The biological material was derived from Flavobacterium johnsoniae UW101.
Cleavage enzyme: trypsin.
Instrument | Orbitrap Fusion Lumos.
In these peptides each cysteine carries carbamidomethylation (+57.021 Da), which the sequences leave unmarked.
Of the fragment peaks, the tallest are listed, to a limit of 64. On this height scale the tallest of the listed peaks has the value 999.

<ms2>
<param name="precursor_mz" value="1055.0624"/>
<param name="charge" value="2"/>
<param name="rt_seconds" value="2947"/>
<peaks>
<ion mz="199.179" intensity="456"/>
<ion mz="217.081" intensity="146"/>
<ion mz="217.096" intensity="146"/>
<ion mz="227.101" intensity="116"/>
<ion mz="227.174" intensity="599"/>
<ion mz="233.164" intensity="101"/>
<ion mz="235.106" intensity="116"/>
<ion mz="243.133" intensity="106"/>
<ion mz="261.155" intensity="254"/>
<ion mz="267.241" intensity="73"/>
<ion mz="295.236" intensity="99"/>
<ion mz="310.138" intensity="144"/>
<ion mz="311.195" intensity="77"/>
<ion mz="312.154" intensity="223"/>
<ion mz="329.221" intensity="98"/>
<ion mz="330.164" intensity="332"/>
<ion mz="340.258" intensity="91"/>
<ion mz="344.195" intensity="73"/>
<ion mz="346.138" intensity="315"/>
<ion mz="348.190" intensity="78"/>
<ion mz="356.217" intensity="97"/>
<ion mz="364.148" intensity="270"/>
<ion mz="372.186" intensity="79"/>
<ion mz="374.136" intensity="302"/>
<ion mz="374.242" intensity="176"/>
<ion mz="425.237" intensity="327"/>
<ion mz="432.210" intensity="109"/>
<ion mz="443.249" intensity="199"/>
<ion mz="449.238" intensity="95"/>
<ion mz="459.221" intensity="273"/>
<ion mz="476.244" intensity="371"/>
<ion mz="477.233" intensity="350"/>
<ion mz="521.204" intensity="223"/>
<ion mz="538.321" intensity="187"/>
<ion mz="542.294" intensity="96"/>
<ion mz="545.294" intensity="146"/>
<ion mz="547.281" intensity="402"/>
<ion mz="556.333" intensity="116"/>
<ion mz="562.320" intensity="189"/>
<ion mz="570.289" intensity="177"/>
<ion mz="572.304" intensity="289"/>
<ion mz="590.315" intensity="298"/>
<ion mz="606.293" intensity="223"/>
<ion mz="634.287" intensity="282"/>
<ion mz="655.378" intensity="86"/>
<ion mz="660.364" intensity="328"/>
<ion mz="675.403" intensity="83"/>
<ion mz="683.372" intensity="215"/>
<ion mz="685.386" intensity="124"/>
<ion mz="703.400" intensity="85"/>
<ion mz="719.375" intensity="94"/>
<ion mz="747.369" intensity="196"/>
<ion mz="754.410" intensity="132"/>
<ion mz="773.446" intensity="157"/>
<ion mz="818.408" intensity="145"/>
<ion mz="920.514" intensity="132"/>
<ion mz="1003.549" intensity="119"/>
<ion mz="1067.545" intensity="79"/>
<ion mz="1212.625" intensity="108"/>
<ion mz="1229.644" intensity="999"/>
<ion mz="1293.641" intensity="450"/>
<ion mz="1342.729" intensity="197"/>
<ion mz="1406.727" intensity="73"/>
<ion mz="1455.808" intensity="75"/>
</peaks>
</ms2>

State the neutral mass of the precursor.
It comes to 2108.110 Da, via (m/z − 1.00728) × 2.

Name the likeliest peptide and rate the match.
LLFSEILPEM(ox)FLLASQNK (99%)

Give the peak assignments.
y2 +NK 261.155
y4 +SQ 476.244
y5 +A 547.281
y6 +L 660.364
y7 +L 773.446
y8 +F 920.514
y9 +M(ox) 1067.545
y11 +PE 1293.641
y12 +L 1406.727
b2 +LL 227.174
b3 +F 374.242
b5 +SE 590.315
b6 +I 703.400
y3-NH3 372.186
y4-NH3 459.221
y9-CH4SO 1003.549
y11-CH4SO 1229.644
y12-CH4SO 1342.729
y13-CH4SO 1455.808
b5-H2O 572.304
b6-H2O 685.386
a2 199.179
a5 562.320
a6 675.403
SEI-H2O internal 312.154
SEI internal 330.164
FSE-H2O internal 346.138
LFS internal 348.190
EIL internal 356.217
FSE internal 364.148
PEM(ox) internal 374.136
SEIL internal 443.249
LFSE internal 477.233
PEM(ox)F internal 521.204
PEM(ox)FL internal 634.287
PEM(ox)FLL internal 747.369

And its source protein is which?
Alcohol dehydrogenase, zinc-binding domain protein (Fjoh_2841, A5FFZ8), residues 275 to 292.